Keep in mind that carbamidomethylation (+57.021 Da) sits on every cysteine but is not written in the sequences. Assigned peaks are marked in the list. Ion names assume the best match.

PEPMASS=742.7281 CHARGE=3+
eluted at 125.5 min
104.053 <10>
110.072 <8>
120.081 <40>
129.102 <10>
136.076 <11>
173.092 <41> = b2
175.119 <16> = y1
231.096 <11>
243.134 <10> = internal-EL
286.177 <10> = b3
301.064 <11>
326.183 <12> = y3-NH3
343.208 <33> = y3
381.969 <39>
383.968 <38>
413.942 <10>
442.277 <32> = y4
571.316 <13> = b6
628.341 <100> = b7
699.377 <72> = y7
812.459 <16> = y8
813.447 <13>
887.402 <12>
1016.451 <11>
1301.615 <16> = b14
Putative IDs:
* TALPTSGSSAGELELLAGEVPAR: highly likely
Modified residues: none
Monoisotopic mass: 2225.1539 Da
Bond coverage: 10 of 22
Taxon: Homo sapiens
Neutral mass: 2225.162 Da
Stretches of unproven order: T1-A2, P4-S6, S8-E14, A17-E19, P21-A22

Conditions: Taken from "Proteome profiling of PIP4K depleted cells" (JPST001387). Taxon: Homo sapiens. Recorded for this sample: strain: U2OS; material: cells. Digestion was done with trypsin. Instrument = Q Exactive.